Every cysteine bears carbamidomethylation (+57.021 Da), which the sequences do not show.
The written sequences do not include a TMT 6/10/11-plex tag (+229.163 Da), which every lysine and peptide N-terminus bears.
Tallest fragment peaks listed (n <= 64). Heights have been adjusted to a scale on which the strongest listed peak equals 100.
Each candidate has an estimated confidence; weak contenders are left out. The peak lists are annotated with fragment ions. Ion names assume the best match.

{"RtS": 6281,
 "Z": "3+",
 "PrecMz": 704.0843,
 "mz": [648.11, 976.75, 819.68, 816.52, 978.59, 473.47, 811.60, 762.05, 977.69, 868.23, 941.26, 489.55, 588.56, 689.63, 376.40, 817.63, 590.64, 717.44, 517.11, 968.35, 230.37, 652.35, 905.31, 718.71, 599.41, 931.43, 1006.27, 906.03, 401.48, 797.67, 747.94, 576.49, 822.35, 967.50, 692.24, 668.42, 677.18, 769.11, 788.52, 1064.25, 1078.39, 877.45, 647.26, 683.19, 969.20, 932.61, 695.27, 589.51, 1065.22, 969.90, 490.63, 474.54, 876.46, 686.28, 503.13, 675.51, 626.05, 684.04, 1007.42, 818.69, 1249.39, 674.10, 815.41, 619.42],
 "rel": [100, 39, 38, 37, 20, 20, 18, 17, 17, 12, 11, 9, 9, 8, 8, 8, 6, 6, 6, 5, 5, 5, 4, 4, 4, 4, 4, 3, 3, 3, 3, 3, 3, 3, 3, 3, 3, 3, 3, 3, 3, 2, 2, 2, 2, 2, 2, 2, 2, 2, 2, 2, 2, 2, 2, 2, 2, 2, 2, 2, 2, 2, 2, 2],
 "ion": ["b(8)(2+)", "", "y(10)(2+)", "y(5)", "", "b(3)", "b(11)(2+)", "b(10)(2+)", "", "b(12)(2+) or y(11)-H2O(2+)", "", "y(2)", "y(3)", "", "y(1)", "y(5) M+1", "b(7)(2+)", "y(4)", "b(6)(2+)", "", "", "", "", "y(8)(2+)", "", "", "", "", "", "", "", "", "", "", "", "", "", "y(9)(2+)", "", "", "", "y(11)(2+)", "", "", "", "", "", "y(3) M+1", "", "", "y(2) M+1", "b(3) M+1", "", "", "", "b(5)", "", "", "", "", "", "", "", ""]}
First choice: AGDTTKFDVEVLK
ID confidence: 99%
Modified residues: only the fixed ones
Monoisotopic mass: 2109.2290 Da
Bond coverage: 11 of 12
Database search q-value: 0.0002
Precursor neutral mass: 2109.231 Da
Order not shown by the fragments: A1-G2

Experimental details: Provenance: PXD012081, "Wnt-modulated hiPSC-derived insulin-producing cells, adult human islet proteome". Sample: Homo sapiens. The sample: run type: fraction series; material: hiPSC-derived pancreatic endocrine cells and adult pancreatic islets (mixed in TMT pool); extract: basic pH reversed-phase peptide fraction. Digestion: trypsin. Acquisition details: instrument Orbitrap Fusion, fragmentation CID. Expect fragment mass errors of up to 0.5 m/z.